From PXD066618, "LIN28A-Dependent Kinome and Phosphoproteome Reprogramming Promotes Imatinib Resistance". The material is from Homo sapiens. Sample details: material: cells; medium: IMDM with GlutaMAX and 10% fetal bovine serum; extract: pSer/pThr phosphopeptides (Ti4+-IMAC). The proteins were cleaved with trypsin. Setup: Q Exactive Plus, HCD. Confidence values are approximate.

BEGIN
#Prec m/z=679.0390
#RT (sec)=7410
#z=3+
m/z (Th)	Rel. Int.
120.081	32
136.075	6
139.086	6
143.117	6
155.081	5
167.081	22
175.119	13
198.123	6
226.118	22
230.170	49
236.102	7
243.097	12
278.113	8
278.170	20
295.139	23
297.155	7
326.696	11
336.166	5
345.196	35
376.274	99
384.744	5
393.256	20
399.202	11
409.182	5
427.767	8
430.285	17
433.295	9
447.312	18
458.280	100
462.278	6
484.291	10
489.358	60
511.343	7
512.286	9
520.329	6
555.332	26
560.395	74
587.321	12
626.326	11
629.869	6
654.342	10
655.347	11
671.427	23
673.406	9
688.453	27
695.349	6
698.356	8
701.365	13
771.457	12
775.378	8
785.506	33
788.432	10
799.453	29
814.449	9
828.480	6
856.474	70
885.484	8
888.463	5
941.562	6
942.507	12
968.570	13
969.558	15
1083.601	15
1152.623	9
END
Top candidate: [TMT6plex]-DLPPFGINS[Phospho]PQALK[TMT6plex]
Estimated probability: 99%
Could also be: none
Error: -0.2 ppm
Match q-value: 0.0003
Species: Homo sapiens
Order taken from the database: P4-F5
Identified fragments: 120.08 immonium F | 198.12 internal PQ-CO | 226.12 internal PQ | 230.17 whole tag | 297.16 internal PQA | 345.20 b1 | 376.27 y1 | 384.74 y5-NH3++ | 393.26 y5++ | 399.20 internal PPFG | 427.77 y6-H3PO4++ | 430.29 a2 | 458.28 b2 | 489.36 y2 | 512.29 internal PPFGI | 555.33 b3 | 560.40 y3 | 626.33 internal PPFGIN | 671.43 y4-NH3 | 688.45 y4 | 771.46 a5 | 785.51 y5 | 799.45 b5 | 828.48 a6 | 856.47 b6 | 941.56 a7 | 968.57 y7-H3PO4 | 969.56 b7 | 1083.60 b8 | 1152.62 b9-H3PO4